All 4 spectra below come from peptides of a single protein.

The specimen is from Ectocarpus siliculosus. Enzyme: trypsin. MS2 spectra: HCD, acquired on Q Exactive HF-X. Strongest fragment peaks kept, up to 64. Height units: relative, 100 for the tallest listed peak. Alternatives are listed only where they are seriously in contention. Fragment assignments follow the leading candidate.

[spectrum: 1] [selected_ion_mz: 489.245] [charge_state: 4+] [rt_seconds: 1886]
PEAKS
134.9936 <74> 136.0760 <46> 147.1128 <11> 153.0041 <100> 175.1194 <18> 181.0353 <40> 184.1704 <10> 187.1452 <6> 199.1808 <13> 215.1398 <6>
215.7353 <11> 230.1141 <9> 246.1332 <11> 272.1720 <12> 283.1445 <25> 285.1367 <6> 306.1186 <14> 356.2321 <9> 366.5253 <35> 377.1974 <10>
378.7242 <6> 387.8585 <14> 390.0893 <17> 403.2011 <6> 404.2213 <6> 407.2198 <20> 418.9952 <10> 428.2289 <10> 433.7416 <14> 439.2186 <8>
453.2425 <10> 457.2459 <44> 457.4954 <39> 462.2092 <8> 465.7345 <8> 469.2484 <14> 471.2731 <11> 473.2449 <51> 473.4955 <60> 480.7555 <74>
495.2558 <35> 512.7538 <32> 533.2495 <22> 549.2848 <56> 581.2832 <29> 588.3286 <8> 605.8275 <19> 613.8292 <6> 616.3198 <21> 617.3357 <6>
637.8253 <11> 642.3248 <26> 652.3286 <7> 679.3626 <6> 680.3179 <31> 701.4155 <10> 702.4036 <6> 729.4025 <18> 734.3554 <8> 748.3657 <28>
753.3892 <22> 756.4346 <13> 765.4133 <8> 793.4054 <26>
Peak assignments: 175.1194 is y1, 272.1720 is y2, 439.2186 is y7^2+, 512.7538 is y8^2+, 581.2832 is y9^2+, 387.8585 is y9^3+, 637.8253 is y10^2+, 462.2092 is b4, 533.2495 is b5, 680.3179 is b6, 793.4054 is b7, 465.7345 is b8^2+, 407.2198 is y7-CH4SO^2+, 480.7555 is y8-CH4SO^2+, 549.2848 is y9-CH4SO^2+, 605.8275 is y10-CH4SO^2+, 469.2484 is b5-CH4SO, 616.3198 is b6-CH4SO, 729.4025 is b7-CH4SO, 652.3286 is a6, 765.4133 is a7, 473.2449 is parent-CH4SO^4+, 473.4955 is parent-CH4SO^4+ M+1
Peptide: RAM[Oxidation]SAFLHFSQSM[Oxidation]RPR (0.99)

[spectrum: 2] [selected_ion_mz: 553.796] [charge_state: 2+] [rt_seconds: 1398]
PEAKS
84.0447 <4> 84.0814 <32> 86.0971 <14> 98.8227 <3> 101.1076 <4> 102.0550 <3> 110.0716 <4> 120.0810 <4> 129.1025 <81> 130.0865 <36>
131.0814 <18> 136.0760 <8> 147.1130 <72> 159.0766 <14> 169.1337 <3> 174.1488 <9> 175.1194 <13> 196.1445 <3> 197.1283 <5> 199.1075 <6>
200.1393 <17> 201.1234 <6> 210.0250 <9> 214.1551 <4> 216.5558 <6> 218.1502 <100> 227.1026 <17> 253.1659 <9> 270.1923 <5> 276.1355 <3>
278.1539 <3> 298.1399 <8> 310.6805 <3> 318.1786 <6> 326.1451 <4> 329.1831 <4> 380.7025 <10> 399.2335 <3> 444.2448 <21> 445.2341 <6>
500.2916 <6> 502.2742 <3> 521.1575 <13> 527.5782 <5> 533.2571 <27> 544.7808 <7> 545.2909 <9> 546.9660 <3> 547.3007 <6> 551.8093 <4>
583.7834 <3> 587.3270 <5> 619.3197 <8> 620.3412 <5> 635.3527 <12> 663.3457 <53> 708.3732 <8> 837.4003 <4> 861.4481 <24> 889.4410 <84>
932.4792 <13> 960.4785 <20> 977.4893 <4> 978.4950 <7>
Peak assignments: 147.1130 is y1, 218.1502 is y2, 444.2448 is y4, 837.4003 is y7, 270.1923 is b2, 399.2335 is b3, 663.3457 is b5, 380.7025 is b6^2+, 889.4410 is b7, 960.4785 is b8, 129.1025 is y1-H2O, 130.0865 is y1-NH3, 200.1393 is y2-H2O, 201.1234 is y2-NH3, 329.1831 is y3-H2O, 253.1659 is b2-NH3, 635.3527 is a5, 861.4481 is a7, 932.4792 is a8, 199.1075 is int(PE-CO), 227.1026 is int(PE), 298.1399 is int(PEA), 84.0447 is imm(E-H2O), 84.0814 is imm(K-NH3), 86.0971 is imm(L/I), 101.1076 is imm(K), 102.0550 is imm(E), 136.0760 is imm(Y)
Peptide: LRETYPEAK (0.99)

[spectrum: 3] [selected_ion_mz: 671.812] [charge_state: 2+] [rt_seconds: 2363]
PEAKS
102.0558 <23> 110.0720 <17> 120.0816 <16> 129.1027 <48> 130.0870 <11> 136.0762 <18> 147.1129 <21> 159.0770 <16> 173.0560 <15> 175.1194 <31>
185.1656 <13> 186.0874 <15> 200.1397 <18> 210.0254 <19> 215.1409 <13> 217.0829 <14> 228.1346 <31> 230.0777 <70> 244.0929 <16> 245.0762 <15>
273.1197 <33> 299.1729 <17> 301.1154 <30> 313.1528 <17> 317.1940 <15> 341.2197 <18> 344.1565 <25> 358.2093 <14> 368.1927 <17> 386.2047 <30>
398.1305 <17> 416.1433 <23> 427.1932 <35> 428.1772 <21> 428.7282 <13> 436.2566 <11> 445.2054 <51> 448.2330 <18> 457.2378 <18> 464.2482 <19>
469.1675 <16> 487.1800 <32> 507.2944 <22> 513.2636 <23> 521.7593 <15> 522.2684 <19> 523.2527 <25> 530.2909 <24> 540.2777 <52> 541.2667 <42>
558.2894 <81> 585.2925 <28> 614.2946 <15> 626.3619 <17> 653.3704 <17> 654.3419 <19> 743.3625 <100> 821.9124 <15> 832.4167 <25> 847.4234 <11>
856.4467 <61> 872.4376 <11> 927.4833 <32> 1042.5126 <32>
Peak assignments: 175.1194 is y1, 317.1940 is y3, 448.2330 is y4, 585.2925 is y5, 743.3625 is y7, 856.4467 is y8, 428.7282 is y8^2+, 927.4833 is y9, 464.2482 is y9^2+, 1042.5126 is y10, 521.7593 is y10^2+, 614.2946 is y13^2+, 173.0560 is b2, 230.0777 is b3, 301.1154 is b4, 416.1433 is b5, 487.1800 is b6, 398.1305 is b5-H2O, 469.1675 is b6-H2O, 273.1197 is a4, 186.0874 is int(GGA), 244.0929 is int(GAD), 110.0720 is imm(H)
Peptide: DGGADALASHMAAR (0.99)

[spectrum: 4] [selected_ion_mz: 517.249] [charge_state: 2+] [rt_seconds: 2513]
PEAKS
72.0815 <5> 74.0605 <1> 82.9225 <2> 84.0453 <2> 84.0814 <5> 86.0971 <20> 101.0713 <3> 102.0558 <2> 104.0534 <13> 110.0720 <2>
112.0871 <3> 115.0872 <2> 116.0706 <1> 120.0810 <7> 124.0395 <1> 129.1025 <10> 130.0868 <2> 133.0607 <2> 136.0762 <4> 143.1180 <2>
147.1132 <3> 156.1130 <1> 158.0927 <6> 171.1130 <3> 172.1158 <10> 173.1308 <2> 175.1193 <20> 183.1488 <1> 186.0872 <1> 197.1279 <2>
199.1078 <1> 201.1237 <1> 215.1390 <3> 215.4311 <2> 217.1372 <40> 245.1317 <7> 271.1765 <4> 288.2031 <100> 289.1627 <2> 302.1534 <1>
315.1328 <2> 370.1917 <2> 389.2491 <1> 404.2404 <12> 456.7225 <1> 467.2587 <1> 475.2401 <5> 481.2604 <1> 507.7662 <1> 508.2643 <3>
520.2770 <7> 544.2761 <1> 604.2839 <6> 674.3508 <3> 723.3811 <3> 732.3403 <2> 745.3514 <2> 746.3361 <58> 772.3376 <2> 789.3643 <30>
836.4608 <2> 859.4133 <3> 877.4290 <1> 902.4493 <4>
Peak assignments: 175.1193 is y1, 289.1627 is y2, 475.2401 is y3, 604.2839 is y4, 732.3403 is y5, 789.3643 is y6, 902.4493 is y7, 245.1317 is b2, 302.1534 is b3, 158.0927 is y1-NH3, 772.3376 is y6-NH3, 217.1372 is a2, 315.1328 is int(GQE), 84.0453 is imm(E-H2O), 86.0971 is imm(L/I), 101.0713 is imm(Q), 102.0558 is imm(E), 104.0534 is imm(M), 112.0871 is imm(R-NH3)
Peptide: MLGQEWNR (0.99)

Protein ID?
High mobility group protein (HMG, D8LKV0).

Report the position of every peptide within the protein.
RAMSAFLHFSQSMRPR (142-157), LRETYPEAK (158-166), MLGQEWNR (173-180), DGGADALASHMAAR (209-222).

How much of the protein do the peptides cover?
That is 47 of 242 residues, so 19%.